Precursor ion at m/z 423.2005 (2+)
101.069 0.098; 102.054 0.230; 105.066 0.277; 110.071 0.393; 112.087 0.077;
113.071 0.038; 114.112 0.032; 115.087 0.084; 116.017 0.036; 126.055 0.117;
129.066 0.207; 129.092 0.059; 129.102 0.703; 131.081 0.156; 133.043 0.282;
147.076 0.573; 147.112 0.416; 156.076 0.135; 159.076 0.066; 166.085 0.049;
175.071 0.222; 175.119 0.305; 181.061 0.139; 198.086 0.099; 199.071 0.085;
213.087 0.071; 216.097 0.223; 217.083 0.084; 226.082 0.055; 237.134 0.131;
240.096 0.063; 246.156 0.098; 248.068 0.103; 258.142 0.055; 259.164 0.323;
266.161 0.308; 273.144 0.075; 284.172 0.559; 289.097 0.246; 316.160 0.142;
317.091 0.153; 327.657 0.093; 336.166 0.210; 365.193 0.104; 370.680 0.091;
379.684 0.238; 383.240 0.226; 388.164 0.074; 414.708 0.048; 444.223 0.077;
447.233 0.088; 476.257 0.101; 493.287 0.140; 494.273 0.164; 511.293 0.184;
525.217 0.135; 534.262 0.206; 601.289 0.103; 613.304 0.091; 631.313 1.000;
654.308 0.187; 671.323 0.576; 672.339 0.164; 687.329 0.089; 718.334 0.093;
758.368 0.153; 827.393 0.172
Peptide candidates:
* SSC[+57.0215]QVHK (confidence 0.99)
Chemical formula: C33H56N12O12S; Precursor error: +0.4 ppm; Share of listed intensity explained: 49%; Bonds covered: 6 of 6; Order not shown by the fragments: none
Fragment matches: 129.102 [y1-H2O]; 671.323 [y5]; 147.076 [a2]; 284.172 [y2]; 147.112 [y1]; 110.071 [H immonium]; 266.161 [y2-H2O]; 133.043 [C(cam) immonium]; 379.684 [y6 2+]; 383.240 [y3]; 175.071 [b2]; 336.166 [y5 2+]; 654.308 [y5-NH3]; 511.293 [y4]; 494.273 [y4-NH3]; 758.368 [y6]; 317.091 [b3-H2O]; 493.287 [y4-H2O]; 365.193 [internal-QVH]; 327.657 [y5-NH3 2+]; 370.680 [y6-H2O 2+]; 388.164 [internal-C[+57.0215]QV]

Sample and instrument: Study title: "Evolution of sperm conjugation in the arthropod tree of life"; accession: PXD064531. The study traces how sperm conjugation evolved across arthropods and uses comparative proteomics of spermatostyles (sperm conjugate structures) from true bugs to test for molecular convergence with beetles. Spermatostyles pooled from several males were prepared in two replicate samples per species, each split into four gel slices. The sample: organism: Cuerna striata; material: spermatostyles (pooled from several males); extract: SDS-PAGE gel slice, in-gel tryptic digest; fraction: gel slice 4. The digestion used trypsin. Spectrometer: Orbitrap Fusion Lumos.